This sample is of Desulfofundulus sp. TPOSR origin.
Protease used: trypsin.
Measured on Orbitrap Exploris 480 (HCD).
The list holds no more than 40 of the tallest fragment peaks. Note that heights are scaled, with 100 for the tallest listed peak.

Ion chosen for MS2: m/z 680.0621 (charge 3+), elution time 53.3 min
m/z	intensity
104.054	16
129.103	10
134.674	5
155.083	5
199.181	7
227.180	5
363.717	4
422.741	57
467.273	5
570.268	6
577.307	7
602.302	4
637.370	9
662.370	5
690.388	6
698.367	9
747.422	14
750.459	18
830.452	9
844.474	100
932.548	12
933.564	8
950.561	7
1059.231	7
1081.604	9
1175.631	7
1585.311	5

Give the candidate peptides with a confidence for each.
LGPIQQIISMIPGLGNMKK [very high, 99%]

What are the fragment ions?
immonium M at 104.054, y1-H2O at 129.103, int. GP at 155.083, y8++ at 422.741, int. PGLGNM at 570.268, y5 at 577.307, b6 at 637.370, y6 at 690.388, y7 at 747.422, b7 at 750.459, y8 at 844.474, b9-H2O at 932.548, b9 at 950.561, b10 at 1081.604, y11 at 1175.631

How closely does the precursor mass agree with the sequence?
By calculation the m/z is 680.0566, which means an error of +8.1 ppm.

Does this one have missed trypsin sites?
Count: 1. Location: after K18.

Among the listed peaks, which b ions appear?
b6, b7, b9 and b10.

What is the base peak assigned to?
Ion: y8. m/z: 844.474. Corresponds to the last 8 residues (PGLGNMKK), charge 1+.